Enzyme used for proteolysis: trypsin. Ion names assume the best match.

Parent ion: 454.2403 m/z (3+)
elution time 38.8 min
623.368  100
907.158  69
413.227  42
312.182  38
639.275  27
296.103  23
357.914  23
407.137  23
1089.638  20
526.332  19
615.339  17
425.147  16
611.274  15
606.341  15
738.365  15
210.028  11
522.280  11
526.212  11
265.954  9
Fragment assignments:
y5 623.368
y3 413.227
y2 312.182
b5 639.275
a2 296.103
b3-H2O 407.137
b3 425.147
y5-NH3 606.341
Candidate sequences:
1. C(+57.02)YTTLVPITHR, 99%
Modified residues: carbamidomethylation on C1
Chemical formula: C60H97N17O17S
Calculated monoisotopic mass: 1359.6969 Da
Explained intensity: 56%
Bonds covered: 5 of 10
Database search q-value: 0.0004
Stretches of unproven order: C1-T3, T4-L5, P7-I8, H10-R11